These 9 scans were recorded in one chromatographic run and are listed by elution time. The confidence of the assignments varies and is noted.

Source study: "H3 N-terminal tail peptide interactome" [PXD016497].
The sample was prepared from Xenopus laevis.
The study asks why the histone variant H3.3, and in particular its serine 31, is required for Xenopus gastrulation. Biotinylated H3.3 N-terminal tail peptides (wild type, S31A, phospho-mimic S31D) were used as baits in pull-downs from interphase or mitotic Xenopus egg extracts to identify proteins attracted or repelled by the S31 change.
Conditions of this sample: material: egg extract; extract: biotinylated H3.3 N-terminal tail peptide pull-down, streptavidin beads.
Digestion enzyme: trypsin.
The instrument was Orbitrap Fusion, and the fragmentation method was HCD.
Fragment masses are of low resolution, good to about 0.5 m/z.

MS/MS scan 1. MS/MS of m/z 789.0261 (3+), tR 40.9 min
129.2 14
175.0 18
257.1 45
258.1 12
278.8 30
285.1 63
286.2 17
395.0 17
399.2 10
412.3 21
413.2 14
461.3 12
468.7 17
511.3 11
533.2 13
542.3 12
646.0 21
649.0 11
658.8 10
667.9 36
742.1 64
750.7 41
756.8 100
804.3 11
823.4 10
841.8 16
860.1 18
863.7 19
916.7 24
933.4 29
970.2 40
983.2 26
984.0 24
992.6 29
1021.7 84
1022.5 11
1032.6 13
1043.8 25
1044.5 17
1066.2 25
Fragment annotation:
| m/z | ion |
|---|---|
| 175.0 | y1 +R |
| 278.8 | y4²⁺ +PQR |
| 461.3 | y7²⁺ +PTS(+79.97) |
| 285.1 | b2 +HF |
| 542.3 | b4 +QE |
| 804.3 | b6 +YV |
| 933.4 | b7 +E |
| 823.4 | y7-H3PO4 |
| 412.3 | y7-H3PO4²⁺ |
| 468.7 | y8-H3PO4²⁺ |
| 533.2 | y9-H3PO4²⁺ |
| 863.7 | y15-H3PO4²⁺ |
| 395.0 | b3-H2O |
| 257.1 | a2 |
| 667.9 | y12-H3PO4²⁺ or y11²⁺ |
| 756.8 | p-H3PO4³⁺ |
Ranked matches:
#1 HFQEYVEPGDELPTS(+79.97)PQRR (prob. 0.80)
#2 HFQEYVEPGDELPT(+79.97)SPQRR (prob. 0.15)
Positional isomers that this scan does not fully resolve.
Taxon: Xenopus laevis

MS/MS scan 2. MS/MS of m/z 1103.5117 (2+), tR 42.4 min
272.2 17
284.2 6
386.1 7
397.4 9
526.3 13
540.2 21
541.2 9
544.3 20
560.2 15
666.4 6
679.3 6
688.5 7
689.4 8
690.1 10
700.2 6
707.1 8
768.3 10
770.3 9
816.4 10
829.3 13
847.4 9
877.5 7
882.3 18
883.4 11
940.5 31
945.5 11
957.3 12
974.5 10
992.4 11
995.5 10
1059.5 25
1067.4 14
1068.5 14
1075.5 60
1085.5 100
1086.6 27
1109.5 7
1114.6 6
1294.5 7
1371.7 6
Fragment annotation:
| m/z | ion |
|---|---|
| 272.2 | y2 +PR |
| 386.1 | y3 +N |
| 768.3 | y7 |
| 882.3 | y8 +N |
| 995.5 | y9 +I |
| 540.2 | y5 or b5-H2O |
| 883.4 | y8 iso1 |
Ranked matches:
#1 LNSQDNYNNFINNNPGNPR with an M+1 precursor (prob. 0.85)
Elemental formula: C92H137N31O33 | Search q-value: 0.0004

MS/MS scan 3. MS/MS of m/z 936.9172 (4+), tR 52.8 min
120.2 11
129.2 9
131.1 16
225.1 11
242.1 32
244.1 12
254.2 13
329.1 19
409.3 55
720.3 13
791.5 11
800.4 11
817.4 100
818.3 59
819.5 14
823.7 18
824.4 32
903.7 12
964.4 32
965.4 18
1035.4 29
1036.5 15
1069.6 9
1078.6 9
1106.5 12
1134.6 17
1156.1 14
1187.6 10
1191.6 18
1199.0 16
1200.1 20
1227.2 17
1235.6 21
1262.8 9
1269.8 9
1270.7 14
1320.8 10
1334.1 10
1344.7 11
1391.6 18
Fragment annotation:
| m/z | ion |
|---|---|
| 720.3 | y7 |
| 817.4 | y8 +P |
| 964.4 | y9 +F |
| 1035.4 | y10 +A |
| 1106.5 | y11 +A |
| 1235.6 | y12 +E |
| 903.7 | y17²⁺ |
| 1187.6 | y22²⁺ |
| 242.1 | b2 +LQ |
| 329.1 | b3 +S |
| 1069.6 | b19²⁺ |
| 1200.1 | b33³⁺ |
| 800.4 | y8-NH3 |
| 225.1 | b2-NH3 |
| 409.3 | y8²⁺ or b4-NH3 |
| 120.2 | immonium F |
| 818.3 | y8 iso1 |
| 965.4 | y9 iso1 |
| 1036.5 | y10 iso1 |
Ranked matches:
#1 LQSPEQEEEDGEKHMN(+0.98)GVVEENEAAFPGENSVSK (prob. 0.75)
#2 LQSPEQ(+0.98)EEEDGEKHMNGVVEENEAAFPGENSVSK (prob. 0.10)
Positional isomers that this scan does not fully resolve.

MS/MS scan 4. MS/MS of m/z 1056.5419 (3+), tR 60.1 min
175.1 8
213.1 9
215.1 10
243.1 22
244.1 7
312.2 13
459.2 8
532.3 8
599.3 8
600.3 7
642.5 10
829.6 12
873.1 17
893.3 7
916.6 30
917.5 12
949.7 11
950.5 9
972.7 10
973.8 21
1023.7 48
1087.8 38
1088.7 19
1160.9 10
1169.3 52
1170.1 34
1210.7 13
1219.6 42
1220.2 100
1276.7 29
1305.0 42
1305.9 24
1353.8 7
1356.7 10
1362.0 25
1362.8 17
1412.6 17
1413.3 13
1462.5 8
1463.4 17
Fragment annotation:
| m/z | ion |
|---|---|
| 175.1 | y1 +R |
| 312.2 | y2 +H |
| 642.5 | y10²⁺ |
| 829.6 | y14²⁺ |
| 873.1 | y15²⁺ +S |
| 916.6 | y16²⁺ +S |
| 1023.7 | y18²⁺ +TI |
| 1087.8 | y19²⁺ +Q |
| 1219.6 | y21²⁺ +TY |
| 1305.0 | y23²⁺ +GL |
| 1362.0 | y24²⁺ +N |
| 1462.5 | y26²⁺ +TT |
| 243.1 | b2 +IE |
| 1210.7 | y21-H2O²⁺ |
| 599.3 | b6-NH3 |
| 215.1 | a2 |
| 1169.3 | y20²⁺ or b22²⁺ |
| 1412.6 | y11 or y25²⁺ |
Ranked matches:
#1 IETTNGLTYQTISSGSTESRPLLYIEHR with an M+1 precursor (prob. 0.70)
#2 IETTN(+0.98)GLTYQTISSGSTESRPLLYIEHR (prob. 0.30)
The extra dalton could be deamidation or an isotope peak.
Taxon: Xenopus laevis

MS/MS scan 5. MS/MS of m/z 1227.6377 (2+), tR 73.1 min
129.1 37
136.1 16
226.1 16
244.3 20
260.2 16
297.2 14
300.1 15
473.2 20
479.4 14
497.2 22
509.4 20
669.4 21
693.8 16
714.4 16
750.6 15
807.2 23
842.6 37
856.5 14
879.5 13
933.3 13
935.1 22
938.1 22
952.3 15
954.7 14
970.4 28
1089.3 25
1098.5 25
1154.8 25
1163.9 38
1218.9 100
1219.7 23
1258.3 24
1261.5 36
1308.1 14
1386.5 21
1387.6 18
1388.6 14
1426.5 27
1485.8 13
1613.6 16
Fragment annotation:
| m/z | ion |
|---|---|
| 260.2 | y2 +LK |
| 473.2 | y4 +NV |
| 714.4 | y6 +QI |
| 842.6 | y7 +Q |
| 1163.9 | y22²⁺ |
| 226.1 | b2 +KP |
| 297.2 | b3 +A |
| 497.2 | b5 +TV |
| 669.4 | b7 +GN(+0.98) |
| 970.4 | b10 +GED |
| 1386.5 | b14 |
| 693.8 | b14²⁺ |
| 935.1 | b18²⁺ |
| 129.1 | y1-H2O |
| 479.4 | b5-H2O |
| 952.3 | b10-H2O |
| 1154.8 | b22²⁺ or y22-H2O²⁺ |
| 1218.9 | p-H2O²⁺ |
| 1387.6 | b14 iso1 |
Ranked matches:
#1 KPATVGN(+0.98)GEDESAELIQQINVLK (prob. 0.95)
Elemental formula: C105H176N28O39 | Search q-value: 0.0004

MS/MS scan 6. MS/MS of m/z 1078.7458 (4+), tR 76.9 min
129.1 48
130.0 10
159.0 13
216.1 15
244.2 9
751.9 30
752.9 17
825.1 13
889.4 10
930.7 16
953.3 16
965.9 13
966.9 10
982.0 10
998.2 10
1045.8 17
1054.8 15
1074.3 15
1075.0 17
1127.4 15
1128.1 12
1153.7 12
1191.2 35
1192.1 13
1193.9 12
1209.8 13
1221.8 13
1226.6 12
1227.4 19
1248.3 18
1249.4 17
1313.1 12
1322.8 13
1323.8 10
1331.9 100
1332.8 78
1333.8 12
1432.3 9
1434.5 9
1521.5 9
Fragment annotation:
| m/z | ion |
|---|---|
| 1153.7 | y11 |
| 1191.2 | y21²⁺ |
| 1226.6 | y22²⁺ +A |
| 1331.9 | y24²⁺ +PL |
| 889.4 | b7 |
| 1248.3 | b10 +EDD |
| 1434.5 | b11 +W |
| 1521.5 | b12 +S |
| 965.9 | b16²⁺ |
| 129.1 | y1-H2O |
| 1322.8 | y24-H2O²⁺ |
| 1074.3 | p-H2O⁴⁺ |
| 159.0 | immonium W |
| 1249.4 | b10 iso1 |
Ranked matches:
#1 WSDDRNDEDDWSKPLAPNDRVEQELFSGSNTGINFEK with an M+1 precursor (prob. 0.90)
Elemental formula: C185H272N52O68 | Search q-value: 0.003

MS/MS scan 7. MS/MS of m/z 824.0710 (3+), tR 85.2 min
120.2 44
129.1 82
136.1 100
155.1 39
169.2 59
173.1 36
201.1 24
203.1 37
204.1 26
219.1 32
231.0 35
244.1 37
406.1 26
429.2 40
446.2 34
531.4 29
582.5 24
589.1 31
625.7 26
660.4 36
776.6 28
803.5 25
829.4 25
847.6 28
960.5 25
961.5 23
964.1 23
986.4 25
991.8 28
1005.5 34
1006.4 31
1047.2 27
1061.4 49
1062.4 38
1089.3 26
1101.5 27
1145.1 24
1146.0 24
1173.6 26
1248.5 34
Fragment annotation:
| m/z | ion |
|---|---|
| 446.2 | y4 |
| 776.6 | y8 |
| 1061.4 | y11 +PTS |
| 531.4 | y11²⁺ |
| 589.1 | b12²⁺ |
| 803.5 | b16²⁺ |
| 244.1 | a3 |
| 120.2 | immonium F |
| 1062.4 | y11 iso1 |
Ranked matches:
#1 LASGETIAAFCLTEPTSGSDAASIR with an M+2 precursor (prob. 0.75)

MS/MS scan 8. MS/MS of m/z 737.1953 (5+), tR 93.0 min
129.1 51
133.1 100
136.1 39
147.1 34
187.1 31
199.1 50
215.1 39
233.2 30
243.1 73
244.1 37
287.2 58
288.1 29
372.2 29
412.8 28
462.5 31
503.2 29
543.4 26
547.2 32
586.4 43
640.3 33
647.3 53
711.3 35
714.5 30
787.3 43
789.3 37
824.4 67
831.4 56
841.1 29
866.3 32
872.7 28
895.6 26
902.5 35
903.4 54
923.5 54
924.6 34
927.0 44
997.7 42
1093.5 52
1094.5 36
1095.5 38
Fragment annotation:
| m/z | ion |
|---|---|
| 288.1 | y2 +LR |
| 503.2 | y4 +TN |
| 640.3 | y5 +H |
| 711.3 | y6 +A |
| 824.4 | y7 +L |
| 412.8 | y7²⁺ |
| 923.5 | y8 +V |
| 1093.5 | y10 +GI |
| 372.2 | b4 |
| 647.3 | b6 +QF |
| 831.4 | b8 +IA |
| 902.5 | b9 +A |
| 841.1 | y24-NH3³⁺ or y24-H2O³⁺ |
| 924.6 | y8 iso1 |
| 1094.5 | y10 iso1 |
Ranked matches:
#1 KSGVQFIAAPSGSAADKVVIDSCNELGIVLAHTNLR with an M+1 precursor (prob. 0.90)
Elemental formula: C160H266N46O51S | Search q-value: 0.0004 | Taxon: Xenopus laevis

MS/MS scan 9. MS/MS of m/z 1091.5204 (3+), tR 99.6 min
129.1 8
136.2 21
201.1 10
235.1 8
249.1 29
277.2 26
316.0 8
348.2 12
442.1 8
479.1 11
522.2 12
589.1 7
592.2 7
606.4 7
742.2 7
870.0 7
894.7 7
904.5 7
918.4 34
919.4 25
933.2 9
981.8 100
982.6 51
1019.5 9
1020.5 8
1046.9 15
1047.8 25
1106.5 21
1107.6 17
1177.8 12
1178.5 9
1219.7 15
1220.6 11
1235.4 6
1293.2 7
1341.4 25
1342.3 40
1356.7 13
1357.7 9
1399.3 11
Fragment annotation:
| m/z | ion |
|---|---|
| 522.2 | y4 |
| 918.4 | y8 |
| 1019.5 | y9 +T |
| 1106.5 | y10 +S |
| 1219.7 | y11 +L |
| 1356.7 | y12 +H |
| 904.5 | y17²⁺ |
| 933.2 | y18²⁺ +G |
| 981.8 | y19²⁺ +P |
| 1046.9 | y20²⁺ +M |
| 1177.8 | y22²⁺ +NF |
| 1235.4 | y23²⁺ +N(+0.98) |
| 1341.4 | y25²⁺ +PD |
| 894.7 | y25³⁺ |
| 277.2 | b2 +IY |
| 348.2 | b3 +A |
| 592.2 | b5 +ED |
| 1178.5 | b22²⁺ |
| 249.1 | a2 |
| 136.2 | immonium Y |
| 1107.6 | y10 iso1 |
| 1220.6 | y11 iso1 |
| 1357.7 | y12 iso1 |
Ranked matches:
#1 IYAEDPDN(+0.98)NFMPGAGPLLHLSTPPSDVFTR (prob. 0.35)